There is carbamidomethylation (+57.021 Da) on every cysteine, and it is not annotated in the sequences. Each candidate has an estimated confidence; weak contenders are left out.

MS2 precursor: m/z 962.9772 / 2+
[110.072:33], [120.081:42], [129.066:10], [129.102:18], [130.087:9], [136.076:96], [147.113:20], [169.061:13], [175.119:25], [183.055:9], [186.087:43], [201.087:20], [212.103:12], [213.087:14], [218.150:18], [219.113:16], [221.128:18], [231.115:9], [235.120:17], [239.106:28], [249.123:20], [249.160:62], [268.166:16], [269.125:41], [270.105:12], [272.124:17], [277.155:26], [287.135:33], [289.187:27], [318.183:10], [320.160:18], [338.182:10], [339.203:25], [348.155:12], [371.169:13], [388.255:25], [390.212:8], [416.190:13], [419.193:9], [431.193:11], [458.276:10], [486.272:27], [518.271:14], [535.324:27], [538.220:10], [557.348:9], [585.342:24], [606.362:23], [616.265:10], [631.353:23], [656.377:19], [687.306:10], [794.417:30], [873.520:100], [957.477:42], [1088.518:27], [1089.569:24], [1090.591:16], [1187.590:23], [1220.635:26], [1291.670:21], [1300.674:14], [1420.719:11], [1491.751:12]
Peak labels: 873.52 y9, 186.09 b2, 120.08 imm F, 269.13 b3-H2O, 287.14 b3, 486.27 internal-PGLAF, 535.32 y5, 289.19 y3, 1220.64 y12, 388.26 y4, 339.20 internal-PGLA, 585.34 internal-PGLAFV, 606.36 y6, 1291.67 y13, 147.11 y1, 129.10 y1-H2O, 320.16 internal-TFA, 218.15 y2, 272.12 internal-AEA, 268.17 internal-PGL, 169.06 b2-NH3, 416.19 b4-H2O, 270.11 b3-NH3, 1491.75 y15, 348.16 internal-FAE, 1420.72 y14, 687.31 b7-H2O, 318.18 internal-AFV, 130.09 y1-NH3, 419.19 internal-FAEA
Match: GQTFAEAMSEPGLAFVAAK
How sure: very strong
Competing matches: none
Formula: C86H133N21O27S; Monoisotopic mass: 1923.9400 Da; Explained intensity: 49%; Backbone bonds with an ion: 13 of 18; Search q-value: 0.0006; Order not shown by the fragments: G1-Q2, M8-E10, P11-L13

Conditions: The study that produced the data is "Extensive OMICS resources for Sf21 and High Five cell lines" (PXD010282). Organisms in this study: Spodoptera frugiperda and Trichoplusia ni. Experimental condition: strain: Sf21; material: cells; extract: tryptic peptides, high pH reversed-phase prefractionated; method: MaxQuant Andromeda peak list, HCD FTMS. Enzyme used for proteolysis: trypsin. Peaks come from MaxQuant's processed lists, in which most multiply charged fragments are given as 1+.